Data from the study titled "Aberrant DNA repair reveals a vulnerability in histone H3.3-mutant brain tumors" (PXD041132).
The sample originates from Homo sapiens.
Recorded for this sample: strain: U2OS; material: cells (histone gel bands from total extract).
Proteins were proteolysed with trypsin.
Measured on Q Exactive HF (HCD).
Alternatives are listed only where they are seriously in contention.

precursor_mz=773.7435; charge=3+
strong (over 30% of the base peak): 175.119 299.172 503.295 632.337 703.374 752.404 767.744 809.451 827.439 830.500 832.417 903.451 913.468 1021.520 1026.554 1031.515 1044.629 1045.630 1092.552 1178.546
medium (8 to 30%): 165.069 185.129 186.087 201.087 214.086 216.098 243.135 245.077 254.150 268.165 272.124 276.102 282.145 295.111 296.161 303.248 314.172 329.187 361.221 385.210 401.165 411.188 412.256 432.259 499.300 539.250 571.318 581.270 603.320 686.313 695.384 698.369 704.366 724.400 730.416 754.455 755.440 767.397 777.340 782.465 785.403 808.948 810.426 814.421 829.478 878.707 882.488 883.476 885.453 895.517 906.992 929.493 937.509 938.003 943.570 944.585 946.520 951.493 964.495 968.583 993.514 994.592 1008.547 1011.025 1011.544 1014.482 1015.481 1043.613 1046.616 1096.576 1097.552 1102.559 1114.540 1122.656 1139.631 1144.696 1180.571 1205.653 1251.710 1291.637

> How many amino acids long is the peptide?
The peptide has 20 residues.

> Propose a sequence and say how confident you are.
QGLEQFINK(prop)IAGHPLAQNER, fairly high

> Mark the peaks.
175.119 y1
186.087 b2
282.145 b3-NH3
299.172 b3
411.188 b4-NH3
412.256 internal-INK(prop)
539.250 b5-NH3
603.320 y11++
686.313 b6-NH3
695.384 y12++
752.404 y13++
767.744 precursor-H2O+++
808.948 y14++
809.451 y14++ M+1
827.439 y7
882.488 y15++
937.509 y16-H2O++
938.003 y16-NH3++
946.520 y16++
964.495 y8
1008.547 b18++
1011.025 y17++
1021.520 y9
1092.552 y10
1096.576 b9-H2O
1097.552 b9-NH3
1205.653 y11

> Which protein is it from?
Sorting nexin-12 (SNX12, Q9UMY4), residues 121 to 140.